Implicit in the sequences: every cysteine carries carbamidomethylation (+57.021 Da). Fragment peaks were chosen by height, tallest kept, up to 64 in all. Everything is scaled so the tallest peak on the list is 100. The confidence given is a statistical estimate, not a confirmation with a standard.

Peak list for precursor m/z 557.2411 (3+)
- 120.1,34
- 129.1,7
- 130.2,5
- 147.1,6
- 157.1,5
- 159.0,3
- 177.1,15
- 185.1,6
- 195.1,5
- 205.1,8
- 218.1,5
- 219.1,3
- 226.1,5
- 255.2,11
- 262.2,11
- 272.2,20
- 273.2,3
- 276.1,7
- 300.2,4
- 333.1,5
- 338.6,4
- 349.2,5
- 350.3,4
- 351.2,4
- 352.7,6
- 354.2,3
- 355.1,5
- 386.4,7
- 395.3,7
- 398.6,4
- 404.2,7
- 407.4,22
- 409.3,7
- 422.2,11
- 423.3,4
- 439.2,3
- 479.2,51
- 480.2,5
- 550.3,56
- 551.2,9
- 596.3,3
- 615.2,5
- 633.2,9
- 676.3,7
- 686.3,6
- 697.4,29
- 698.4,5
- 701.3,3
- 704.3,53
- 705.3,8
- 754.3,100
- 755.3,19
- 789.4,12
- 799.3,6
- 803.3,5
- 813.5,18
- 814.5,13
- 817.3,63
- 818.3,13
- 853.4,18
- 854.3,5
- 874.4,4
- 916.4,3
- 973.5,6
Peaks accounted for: {"147.1": "y1 +K", "262.2": "y2 +D", "422.2": "y3 +C", "479.2": "y4 +G", "550.3": "y5 +A", "697.4": "y6 +F", "349.2": "y6^2", "754.3": "y7 +G", "853.4": "y8 +V", "195.1": "b2 +GH", "355.1": "b3 +C", "633.2": "b5 +YD", "704.3": "b6 +A", "352.7": "b6^2", "817.3": "b7 +L", "409.3": "b7^2", "916.4": "b8 +V", "973.5": "b9 +G", "596.3": "b11^2 +FA", "129.1": "y1-H2O", "404.2": "y3-H2O", "177.1": "b2-H2O", "686.3": "b6-H2O", "799.3": "b7-H2O", "789.4": "a7", "120.1": "imm. F", "423.3": "y3 M+1", "480.2": "y4 M+1", "551.2": "y5 M+1", "698.4": "y6 M+1", "705.3": "b6 M+1", "755.3": "y7 M+1", "818.3": "b7 M+1", "854.3": "y8 M+1"}
Proposed peptides:
- GHCYDALVGFAGCDK (prob. 99%)
Modifications: only the fixed ones
Molecular formula: C71H104N20O23S2
Monoisotopic mass: 1668.7025 Da
Precursor error: -0.6 ppm
Matched intensity: 75%
Cleavages seen: 12 of 14
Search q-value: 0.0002
Protein match: Dihydroxy-acid dehydratase (ilvD, A0A147J3K6)
Residues: 116-130
Order taken from the database: G1-H2, Y4-D5

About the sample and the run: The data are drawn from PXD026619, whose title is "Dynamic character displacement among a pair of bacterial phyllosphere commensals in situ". The study covers Rhizobium sp. Leaf68 and Sphingomonas sp. Leaf257. Peptides were generated by digestion with trypsin. MS instrument: Orbitrap Fusion | fragmentation: HCD. Fragment tolerance: 0.5 m/z.